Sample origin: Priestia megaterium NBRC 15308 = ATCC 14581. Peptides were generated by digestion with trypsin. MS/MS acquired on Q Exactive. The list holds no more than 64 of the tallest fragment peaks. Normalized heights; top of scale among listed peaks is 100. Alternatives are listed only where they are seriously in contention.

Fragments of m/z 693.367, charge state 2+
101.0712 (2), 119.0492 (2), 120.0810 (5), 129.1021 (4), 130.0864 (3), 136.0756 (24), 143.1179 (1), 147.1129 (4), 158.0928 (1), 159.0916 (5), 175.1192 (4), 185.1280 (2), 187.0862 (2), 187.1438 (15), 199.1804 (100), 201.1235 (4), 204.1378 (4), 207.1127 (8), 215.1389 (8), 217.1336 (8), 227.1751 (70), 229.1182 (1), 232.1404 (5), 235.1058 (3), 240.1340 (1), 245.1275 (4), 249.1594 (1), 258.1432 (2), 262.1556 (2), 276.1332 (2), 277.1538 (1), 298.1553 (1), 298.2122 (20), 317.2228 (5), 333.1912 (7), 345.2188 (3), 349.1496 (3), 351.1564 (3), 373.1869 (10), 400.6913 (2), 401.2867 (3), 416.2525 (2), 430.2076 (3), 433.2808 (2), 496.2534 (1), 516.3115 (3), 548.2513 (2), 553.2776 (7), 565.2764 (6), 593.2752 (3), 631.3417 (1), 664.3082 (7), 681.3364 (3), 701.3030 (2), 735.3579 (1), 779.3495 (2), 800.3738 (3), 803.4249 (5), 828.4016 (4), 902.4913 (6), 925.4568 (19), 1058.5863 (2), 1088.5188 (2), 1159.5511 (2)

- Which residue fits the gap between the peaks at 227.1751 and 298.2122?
  The residue mass of alanine (A) is 71.0371, which matches the gap of 71.0371.

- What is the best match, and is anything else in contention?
  LIAYPFQGYWK
Confidence: 0.99

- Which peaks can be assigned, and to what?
  m/z 199.1804: a2+
m/z 227.1751: b2+
m/z 136.0756: immonium Y
m/z 298.2122: b3+
m/z 925.4568: y7+
m/z 373.1869: int. PFQ
m/z 217.1336: int. PF-CO
m/z 207.1127: int. AY-CO
m/z 664.3082: y5-NH3+
m/z 333.1912: y2+
m/z 553.2776: y4+
m/z 159.0916: immonium W
m/z 120.0810: immonium F
m/z 828.4016: y6+
m/z 245.1275: int. PF
m/z 129.1021: y1-H2O+
m/z 147.1129: y1+
m/z 681.3364: y5+
m/z 349.1496: int. QGY
m/z 235.1058: int. AY
m/z 130.0864: y1-NH3+
m/z 593.2752: int. PFQGY
m/z 430.2076: int. PFQG
m/z 185.1280: int. IA
m/z 1088.5188: y8+
m/z 1159.5511: y9+
m/z 276.1332: int. FQ
m/z 779.3495: int. PFQGYW
m/z 101.0712: immonium Q
m/z 496.2534: y3+

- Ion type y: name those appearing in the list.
  y1, y2, y3, y4, y5, y6, y7, y8 and y9.

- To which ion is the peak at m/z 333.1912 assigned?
  The signal at m/z 333.1912 is annotated y2+: the last 2 residues (WK), charge 1+.

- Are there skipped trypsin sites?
  None.

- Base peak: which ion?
  Ion a2+ is the peak at m/z 199.1804: the first 2 residues (LI), charge 1+, minus CO.